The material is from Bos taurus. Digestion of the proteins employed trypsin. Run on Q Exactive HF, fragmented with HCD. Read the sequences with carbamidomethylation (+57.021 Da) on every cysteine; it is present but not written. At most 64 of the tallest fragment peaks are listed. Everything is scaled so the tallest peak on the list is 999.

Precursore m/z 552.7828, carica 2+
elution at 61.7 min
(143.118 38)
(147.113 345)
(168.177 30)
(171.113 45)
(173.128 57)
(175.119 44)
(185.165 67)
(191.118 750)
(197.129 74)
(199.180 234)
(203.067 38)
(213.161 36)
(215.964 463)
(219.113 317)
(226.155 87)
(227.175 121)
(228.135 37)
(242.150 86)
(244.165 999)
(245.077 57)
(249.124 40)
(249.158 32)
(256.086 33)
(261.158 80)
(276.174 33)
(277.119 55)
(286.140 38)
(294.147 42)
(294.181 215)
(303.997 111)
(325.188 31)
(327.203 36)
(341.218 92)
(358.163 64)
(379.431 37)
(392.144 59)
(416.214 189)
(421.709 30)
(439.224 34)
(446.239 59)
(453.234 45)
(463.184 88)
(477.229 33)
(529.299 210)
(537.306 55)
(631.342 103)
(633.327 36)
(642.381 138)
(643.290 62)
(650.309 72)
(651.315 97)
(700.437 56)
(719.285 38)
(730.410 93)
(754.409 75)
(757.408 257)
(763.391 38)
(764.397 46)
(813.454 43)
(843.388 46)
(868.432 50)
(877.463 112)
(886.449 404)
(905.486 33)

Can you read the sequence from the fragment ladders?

Precursor record: m/z 552.7828 | charge 2+ | neutral mass 1103.551 Da.

y ions read from the C-terminal end; the starting point is water plus a proton (19.018):
y1 147.113: +128.095 = K
y2 244.165: +97.052 = P
y4 416.214: +172.049 = a mass that would fit D + G
y5 529.299: +113.085 = L/I
y6 642.381: +113.082 = L/I
y7 757.408: +115.027 = D
y8 886.449: +129.041 = E
Whole peptide (MH+) minus the last y ion: 218.11 = a mass that would fit A + F

Series: b; read from: N-terminus; start: a proton (1.007):
b2 219.113: +218.106 = a mass that would fit A + F
b4 463.184: +244.071 = a mass that would fit D + E, or M(+15.99) + P

Reading, N- to C-terminus: [gap 218.106]EDLL[gap 172.049]PK (unresolved stretches are given as masses). Read L as L or I.

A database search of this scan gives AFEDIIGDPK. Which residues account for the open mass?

218.106: AF, 218.106 by calculation
172.049: GD, 172.048 by calculation
Its calculated mass is 1103.550 Da, and the precursor gives 1103.551.

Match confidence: 0.99
Explained peaks: 147.11 [y1], 244.17 [y2], 416.21 [y4], 529.30 [y5], 642.38 [y6], 757.41 [y7], 886.45 [y8], 219.11 [b2], 463.18 [b4], 226.16 [y2-H2O], 843.39 [b8-H2O], 191.12 [a2], 143.12 [int(IG-CO)], 171.11 [int(IG)], 199.18 [int(II-CO)], 227.18 [int(II)], 245.08 [int(ED)], 249.12 [int(FE-CO)], 277.12 [int(FE)], 286.14 [int(IGD)], 358.16 [int(EDI)], 392.14 [int(FED)]